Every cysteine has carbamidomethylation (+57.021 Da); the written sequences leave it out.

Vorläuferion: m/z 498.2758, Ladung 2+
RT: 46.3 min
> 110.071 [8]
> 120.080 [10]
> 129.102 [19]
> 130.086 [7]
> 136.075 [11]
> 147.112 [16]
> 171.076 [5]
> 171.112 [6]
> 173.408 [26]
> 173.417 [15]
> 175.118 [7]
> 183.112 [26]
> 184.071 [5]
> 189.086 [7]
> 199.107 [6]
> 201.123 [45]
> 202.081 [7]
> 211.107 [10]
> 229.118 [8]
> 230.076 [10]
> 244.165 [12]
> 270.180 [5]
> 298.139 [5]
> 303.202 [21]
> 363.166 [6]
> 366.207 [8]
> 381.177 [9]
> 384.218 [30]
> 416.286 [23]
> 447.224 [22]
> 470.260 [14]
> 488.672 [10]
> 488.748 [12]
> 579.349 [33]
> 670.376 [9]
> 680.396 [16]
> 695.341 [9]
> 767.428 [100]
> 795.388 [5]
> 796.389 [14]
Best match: EVSTYIK(+27.99)K
Probability: 90%
Modified residues: formylation on K7; Calculated monoisotopic mass: 994.5335 Da; Share of listed intensity explained: 59%; Bonds covered: 6 of 7; Neutral mass: 994.537 Da
Interpreted peaks: 147.112: y1, 303.202: y2, 416.286: y3, 579.349: y4, 680.396: y5, 767.428: y6, 384.218: y6²⁺, 229.118: b2, 129.102: y1-H2O, 130.086: y1-NH3, 211.107: b2-H2O, 298.139: b3-H2O, 201.123: a2, 171.076: internal-ST-H2O, 189.086: internal-ST, 270.180: internal-IK(+27.99), 136.075: Y immonium

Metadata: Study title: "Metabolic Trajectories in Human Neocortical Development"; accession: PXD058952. Origin (species): Homo sapiens. Digest: trypsin. The spectra come from Orbitrap Fusion, and fragmentation was by HCD.